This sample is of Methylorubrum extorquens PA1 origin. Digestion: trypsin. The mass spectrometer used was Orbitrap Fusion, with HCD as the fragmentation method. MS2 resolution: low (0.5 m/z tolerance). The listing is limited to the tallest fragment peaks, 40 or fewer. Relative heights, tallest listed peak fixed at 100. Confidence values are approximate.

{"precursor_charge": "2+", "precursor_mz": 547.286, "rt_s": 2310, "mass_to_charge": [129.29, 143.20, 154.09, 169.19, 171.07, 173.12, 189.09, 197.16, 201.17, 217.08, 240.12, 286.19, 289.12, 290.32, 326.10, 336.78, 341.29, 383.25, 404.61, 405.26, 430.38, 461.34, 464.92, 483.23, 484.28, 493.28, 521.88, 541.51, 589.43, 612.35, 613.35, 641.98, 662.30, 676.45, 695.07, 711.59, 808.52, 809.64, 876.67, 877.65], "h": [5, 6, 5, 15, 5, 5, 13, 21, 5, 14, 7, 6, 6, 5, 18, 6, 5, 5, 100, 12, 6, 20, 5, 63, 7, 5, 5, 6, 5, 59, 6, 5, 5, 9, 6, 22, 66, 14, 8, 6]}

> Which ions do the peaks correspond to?
- 173.12: b2
- 286.19: b3
- 383.25: b4
- 404.61: y8(2+)
- 461.34: y9(2+)
- 483.23: y5
- 484.28: y5 isotope
- 612.35: y6
- 613.35: y6 isotope
- 711.59: y7
- 808.52: y8
- 809.64: y8 isotope

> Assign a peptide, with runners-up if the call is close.
1. GDLPVEPGGPR, almost certain

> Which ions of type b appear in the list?
b2, b3 and b4.